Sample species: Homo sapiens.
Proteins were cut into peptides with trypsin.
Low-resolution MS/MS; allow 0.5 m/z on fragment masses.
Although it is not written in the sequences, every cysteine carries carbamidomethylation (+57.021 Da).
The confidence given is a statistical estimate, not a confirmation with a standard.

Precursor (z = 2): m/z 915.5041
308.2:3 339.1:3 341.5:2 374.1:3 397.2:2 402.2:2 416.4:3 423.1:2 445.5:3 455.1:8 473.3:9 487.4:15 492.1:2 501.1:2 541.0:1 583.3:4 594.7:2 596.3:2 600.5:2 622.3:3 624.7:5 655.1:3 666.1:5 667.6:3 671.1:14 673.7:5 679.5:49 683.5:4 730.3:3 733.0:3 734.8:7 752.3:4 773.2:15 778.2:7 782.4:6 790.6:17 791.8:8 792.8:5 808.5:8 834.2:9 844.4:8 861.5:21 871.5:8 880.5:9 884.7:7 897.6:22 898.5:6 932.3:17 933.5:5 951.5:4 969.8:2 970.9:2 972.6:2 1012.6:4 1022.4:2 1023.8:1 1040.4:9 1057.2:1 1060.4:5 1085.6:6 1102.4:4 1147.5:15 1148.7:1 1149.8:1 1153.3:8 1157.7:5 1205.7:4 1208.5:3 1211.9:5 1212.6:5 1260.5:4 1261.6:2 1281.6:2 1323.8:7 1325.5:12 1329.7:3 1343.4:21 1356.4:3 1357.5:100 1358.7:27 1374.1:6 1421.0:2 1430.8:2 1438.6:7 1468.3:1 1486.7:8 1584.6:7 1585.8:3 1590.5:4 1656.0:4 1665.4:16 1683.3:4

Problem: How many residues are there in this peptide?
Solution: Residue count: 16.

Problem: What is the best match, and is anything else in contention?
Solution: ETLEPLSQAAW[+3.9949]LLQVK
Confidence: 90%

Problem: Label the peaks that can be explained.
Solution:
- y3, 374.1
- b4-H2O, 455.1
- b4, 473.3
- y4, 487.4
- y5-NH3, 583.3
- y5, 600.5
- a6, 655.1
- y12^2, 679.5
- b7-H2O, 752.3
- y6, 790.6
- y6 isotope, 791.8
- y7-NH3, 844.4
- y7, 861.5
- b8-H2O, 880.5
- y8, 932.3
- y8 isotope, 933.5
- b10-H2O, 1022.4
- b10, 1040.4
- y9, 1060.4
- y10, 1147.5
- y11, 1260.5
- y11 isotope, 1261.6
- b12-H2O, 1325.5
- b12, 1343.4
- y12, 1357.5
- y12 isotope, 1358.7
- b13-H2O, 1438.6
- y13, 1486.7
- b14, 1584.6

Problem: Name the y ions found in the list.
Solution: y3, y4, y5, y6, y7, y8, y9, y10, y11, y12 and y13.

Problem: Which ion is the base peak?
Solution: The peak at m/z 1357.5 comes from y12, that is, the last 12 residues (PLSQAAWLLQVK), charge 1+.

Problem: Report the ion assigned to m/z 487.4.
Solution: m/z 487.4 is y4: the last 4 residues (LQVK), charge 1+.

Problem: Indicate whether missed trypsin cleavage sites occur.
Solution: Count: 0.